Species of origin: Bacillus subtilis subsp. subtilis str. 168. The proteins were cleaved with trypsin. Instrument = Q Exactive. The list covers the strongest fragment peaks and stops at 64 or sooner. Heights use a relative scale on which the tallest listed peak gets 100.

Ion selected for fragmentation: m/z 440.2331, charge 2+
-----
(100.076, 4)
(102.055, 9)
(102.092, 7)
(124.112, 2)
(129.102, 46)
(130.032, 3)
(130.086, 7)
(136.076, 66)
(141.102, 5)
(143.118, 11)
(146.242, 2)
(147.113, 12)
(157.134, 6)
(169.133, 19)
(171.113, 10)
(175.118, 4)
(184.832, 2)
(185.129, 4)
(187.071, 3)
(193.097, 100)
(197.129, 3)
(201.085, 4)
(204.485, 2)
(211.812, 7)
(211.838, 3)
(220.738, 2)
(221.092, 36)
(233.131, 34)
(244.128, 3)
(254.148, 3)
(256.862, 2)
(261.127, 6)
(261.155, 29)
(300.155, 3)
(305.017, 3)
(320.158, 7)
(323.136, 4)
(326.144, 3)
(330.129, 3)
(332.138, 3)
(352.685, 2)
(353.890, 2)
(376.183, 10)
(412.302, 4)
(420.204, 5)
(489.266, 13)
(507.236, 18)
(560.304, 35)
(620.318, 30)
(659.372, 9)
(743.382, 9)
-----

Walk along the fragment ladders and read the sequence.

At charge 2+, a precursor m/z of 440.2331 gives a neutral mass of 878.452 Da.

y ions: C-terminus first, starting mass water plus a proton (19.018):
y1 147.113: +128.095 = K
y2 261.155: +114.042 = N
y3 376.183: +115.028 = D
y4 489.266: +113.083 = L/I
y5 560.304: +71.038 = A
y6 659.372: +99.068 = V
Last y -> MH+ (whole peptide): 220.09 = a gap (could be G + Y, in either order)

b series, read from the N-terminus, beginning at a proton (1.007):
b2 221.092: +220.085 = a gap (could be G + Y, in either order)
b3 320.158: +99.066 = V

Combined: <gap 220.085>VALDNK. These steps give only the mass of each gap. L = Leu or Ile.

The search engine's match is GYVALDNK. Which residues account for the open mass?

GY accounts for the 220.085 gap (calc. 220.085).
Its calculated mass is 878.450 Da, and the precursor gives 878.452.

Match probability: 99%
What each peak is: 129.102: y(1)-H2O; 130.086: y(1)-NH3; 136.076: imm Y; 143.118: int VA-CO; 147.113: y(1); 157.134: int AL-CO; 171.113: int VA; 185.129: int AL; 193.097: a(2); 221.092: b(2); 244.128: y(2)-NH3; 261.155: y(2); 300.155: int ALD; 320.158: b(3); 376.183: y(3); 489.266: y(4); 560.304: y(5); 659.372: y(6)